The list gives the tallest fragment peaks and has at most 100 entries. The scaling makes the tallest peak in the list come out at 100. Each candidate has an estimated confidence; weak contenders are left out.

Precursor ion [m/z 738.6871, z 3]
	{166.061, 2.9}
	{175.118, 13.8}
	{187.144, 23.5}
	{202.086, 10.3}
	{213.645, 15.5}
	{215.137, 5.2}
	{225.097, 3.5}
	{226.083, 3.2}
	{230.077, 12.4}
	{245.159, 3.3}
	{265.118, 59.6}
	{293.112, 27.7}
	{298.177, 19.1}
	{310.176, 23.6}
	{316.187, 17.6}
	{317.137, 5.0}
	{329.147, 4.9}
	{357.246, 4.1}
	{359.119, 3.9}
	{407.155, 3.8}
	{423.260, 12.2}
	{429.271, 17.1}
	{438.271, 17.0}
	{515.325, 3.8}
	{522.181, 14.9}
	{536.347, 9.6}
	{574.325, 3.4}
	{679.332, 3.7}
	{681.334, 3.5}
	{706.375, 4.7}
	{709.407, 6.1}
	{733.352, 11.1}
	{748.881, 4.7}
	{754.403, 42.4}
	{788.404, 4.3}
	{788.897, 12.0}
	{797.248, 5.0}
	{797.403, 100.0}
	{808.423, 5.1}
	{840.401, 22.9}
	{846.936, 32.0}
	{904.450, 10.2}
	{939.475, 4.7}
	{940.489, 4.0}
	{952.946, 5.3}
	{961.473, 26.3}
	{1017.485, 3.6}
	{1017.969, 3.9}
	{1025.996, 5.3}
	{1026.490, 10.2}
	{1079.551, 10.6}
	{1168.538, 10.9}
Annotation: y4 (438.27), y6 (754.40), y12++ (748.88), y13++ (797.40), y14++ (846.94), y15++ (904.45), y16++ (961.47), y17++ (1026.00), b2 (293.11), b3 (407.16), b4 (522.18), y13-H2O++ (788.40), y13-NH3++ (788.90), y17-NH3++ (1017.49), a2 (265.12), internal ND (230.08), internal VPT (298.18), internal C(+57.02)R (317.14), internal NDV (329.15), internal END (359.12), y17++ 13C (1026.49)
Sequences that fit:
  YENDVPTC(+57.02)RPIDC(+57.02)RPPPK | 0.99
PTMs: carbamidomethylation on C8 and carbamidomethylation on C13; Matched intensity: 60%; Bonds covered: 8 of 17; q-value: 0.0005; Protein: Sushi, von Willebrand factor type A, EGF and pentraxin domain-containing protein 1 (DPMN_082738, A0A9D3Y9T2); Protein positions: 3250-3267

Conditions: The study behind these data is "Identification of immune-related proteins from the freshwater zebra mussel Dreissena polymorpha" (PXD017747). The sample was obtained from Dreissena polymorpha. Digested with trypsin. Spectra from Q Exactive HF.